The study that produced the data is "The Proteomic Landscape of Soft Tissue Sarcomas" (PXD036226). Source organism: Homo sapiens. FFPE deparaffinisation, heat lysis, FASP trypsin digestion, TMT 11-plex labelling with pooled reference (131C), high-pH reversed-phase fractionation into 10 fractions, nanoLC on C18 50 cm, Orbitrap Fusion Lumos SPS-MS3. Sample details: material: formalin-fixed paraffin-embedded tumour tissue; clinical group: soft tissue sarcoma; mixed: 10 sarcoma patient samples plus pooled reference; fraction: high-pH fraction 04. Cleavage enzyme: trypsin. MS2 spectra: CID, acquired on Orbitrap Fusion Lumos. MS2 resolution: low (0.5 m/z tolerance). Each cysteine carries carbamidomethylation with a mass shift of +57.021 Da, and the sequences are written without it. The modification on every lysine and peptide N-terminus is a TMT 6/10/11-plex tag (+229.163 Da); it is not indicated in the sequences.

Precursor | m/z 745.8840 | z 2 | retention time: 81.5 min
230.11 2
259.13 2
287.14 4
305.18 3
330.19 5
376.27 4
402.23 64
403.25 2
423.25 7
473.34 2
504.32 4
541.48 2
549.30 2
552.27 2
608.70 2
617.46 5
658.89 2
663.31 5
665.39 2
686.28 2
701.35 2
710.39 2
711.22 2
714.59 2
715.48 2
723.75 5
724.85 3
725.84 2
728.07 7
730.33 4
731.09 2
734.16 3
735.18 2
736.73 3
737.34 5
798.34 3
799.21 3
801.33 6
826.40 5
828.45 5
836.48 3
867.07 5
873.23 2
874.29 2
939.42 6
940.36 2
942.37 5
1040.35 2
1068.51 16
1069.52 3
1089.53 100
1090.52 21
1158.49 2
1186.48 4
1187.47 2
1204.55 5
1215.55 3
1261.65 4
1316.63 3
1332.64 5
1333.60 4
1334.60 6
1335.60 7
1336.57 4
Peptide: GN[Deamidated]FNYIEFTR
Certainty: very strong
PTMs: deamidation on N2
Molecular formula: C66[13C]4H100N15[15N]O20
Precursor error: +8.7 ppm
Backbone bonds with an ion: 9 of 9
Marked peaks: 287.14 (b1); 402.23 (b2); 403.25 (b2+i); 423.25 (y3); 549.30 (b3); 552.27 (y4); 663.31 (b4); 665.39 (y5); 798.34 (a5); 826.40 (b5); 828.45 (y6); 939.42 (b6); 940.36 (b6+i); 942.37 (y7); 1068.51 (b7); 1069.52 (b7+i); 1089.53 (y8); 1090.52 (y8+i); 1186.48 (y9-18); 1204.55 (y9); 1215.55 (b8); 1316.63 (b9)